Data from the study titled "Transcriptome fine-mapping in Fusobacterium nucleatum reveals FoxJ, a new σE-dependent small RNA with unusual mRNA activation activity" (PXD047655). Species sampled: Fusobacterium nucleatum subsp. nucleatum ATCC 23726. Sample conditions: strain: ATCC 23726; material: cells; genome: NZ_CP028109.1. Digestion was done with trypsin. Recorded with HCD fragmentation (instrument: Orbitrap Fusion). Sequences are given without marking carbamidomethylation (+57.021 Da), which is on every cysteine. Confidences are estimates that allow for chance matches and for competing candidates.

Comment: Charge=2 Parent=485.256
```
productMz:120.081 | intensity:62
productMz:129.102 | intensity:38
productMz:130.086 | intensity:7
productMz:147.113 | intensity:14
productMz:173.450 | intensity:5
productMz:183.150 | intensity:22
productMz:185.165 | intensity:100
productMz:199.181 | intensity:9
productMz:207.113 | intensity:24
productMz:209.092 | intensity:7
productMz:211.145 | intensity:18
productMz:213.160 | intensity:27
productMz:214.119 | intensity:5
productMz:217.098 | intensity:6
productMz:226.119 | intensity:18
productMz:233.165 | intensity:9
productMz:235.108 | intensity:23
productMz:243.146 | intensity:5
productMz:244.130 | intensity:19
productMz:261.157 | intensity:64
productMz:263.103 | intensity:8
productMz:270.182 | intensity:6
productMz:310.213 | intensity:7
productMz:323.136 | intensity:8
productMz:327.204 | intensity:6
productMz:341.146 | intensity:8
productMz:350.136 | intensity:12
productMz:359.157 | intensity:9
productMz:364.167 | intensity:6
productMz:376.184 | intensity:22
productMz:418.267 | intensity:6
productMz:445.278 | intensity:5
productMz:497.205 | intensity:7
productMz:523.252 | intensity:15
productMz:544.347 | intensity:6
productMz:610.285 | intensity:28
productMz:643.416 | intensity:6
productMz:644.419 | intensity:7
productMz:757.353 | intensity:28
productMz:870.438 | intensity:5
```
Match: VLFSFDNK
Estimated confidence: high, 99%
Share of listed intensity explained: 76%
Fragment ions:
immonium F: 120.08
y1-H2O: 129.10
y1-NH3: 130.09
y1: 147.11
a2: 185.17
internal-FS-CO: 207.11
b2: 213.16
internal-FS-H2O: 217.10
internal-FS: 235.11
y2-H2O: 243.15
y2-NH3: 244.13
y2: 261.16
internal-FD: 263.10
internal-SFD: 350.14
y3-NH3: 359.16
y3: 376.18
internal-FSFD: 497.21
y4: 523.25
y5: 610.29
y6: 757.35
y7: 870.44